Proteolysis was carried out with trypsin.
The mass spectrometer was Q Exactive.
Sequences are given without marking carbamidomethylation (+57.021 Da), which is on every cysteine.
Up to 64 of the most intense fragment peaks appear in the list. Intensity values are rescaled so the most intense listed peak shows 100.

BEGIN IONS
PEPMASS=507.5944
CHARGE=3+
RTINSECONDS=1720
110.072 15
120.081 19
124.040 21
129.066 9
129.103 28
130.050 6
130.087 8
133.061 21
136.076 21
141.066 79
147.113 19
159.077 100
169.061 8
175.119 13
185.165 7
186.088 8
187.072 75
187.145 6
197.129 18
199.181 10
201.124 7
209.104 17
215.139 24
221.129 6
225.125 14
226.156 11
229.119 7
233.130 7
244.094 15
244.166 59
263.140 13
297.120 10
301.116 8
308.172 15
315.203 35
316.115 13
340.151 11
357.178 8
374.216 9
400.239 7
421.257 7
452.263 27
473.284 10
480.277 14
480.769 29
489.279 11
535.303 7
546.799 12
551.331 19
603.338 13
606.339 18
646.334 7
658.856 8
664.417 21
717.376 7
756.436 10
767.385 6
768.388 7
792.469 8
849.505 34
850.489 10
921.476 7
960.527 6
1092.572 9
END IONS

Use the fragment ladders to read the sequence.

From precursor m/z 507.5944 and charge 3+, the neutral mass comes to 1519.761 Da.

y ladder as read from the C-terminus, with water plus a proton (19.018) as the base:
y1 147.113: +128.095 = K
y2 244.166: +97.053 = P
y3 315.203: +71.037 = A
y4 452.263: +137.060 = H
y5 551.331: +99.068 = V
y6 664.417: +113.086 = L/I
y7 792.469: +128.052 = Q
y8 849.505: +57.036 = G
y10 1092.572: +243.067 = maybe D + Q, or E + N; order not shown
What is left from the last y ion to MH+: 428.20 = residues not identified by this step

We read the b series from the N-terminus, starting from a proton (1.007):
b? 187.072: +186.065 = maybe W, or A + D, or E + G; order not shown
b? 316.115: +129.043 = E

The complement of y 1092.572 lies 113.09 from b 316.115: L/I

Reading, N- to C-terminus: [gap 186.065]EL[gap 243.067]GQLVHAPK (unresolved stretches are given as masses). Each L may be isoleucine.

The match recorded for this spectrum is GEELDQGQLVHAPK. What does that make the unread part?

GE accounts for the 186.065 gap (calc. 186.064).
DQ accounts for the 243.067 gap (calc. 243.086).
Its calculated mass is 1519.763 Da, and the precursor gives 1519.761.

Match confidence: 0.99
Peak identities: 159.077: a2; 187.072: b2; 244.166: y2; 315.203: y3; 849.505: y8; 480.769: y9-17^2+; 129.103: y1-18; 452.263: y4; 664.417: y6; 551.331: y5; 147.113: y1; 209.104: internal HA; 308.172: internal VHA; 244.094: internal DQ; 110.072: immonium H; 316.115: b3; 603.338: y11^2+; 546.799: y10^2+; 226.156: y2-18; 489.279: y9^2+; 1092.572: y10; 186.088: internal QG; 130.087: y1-17; 301.116: internal DQG; 792.469: y7; 169.061: b2-18; 658.856: y12-18^2+; 357.178: internal LDQ; 229.119: internal LD; 201.124: internal LD-28; 421.257: internal LVHA; 960.527: y9-17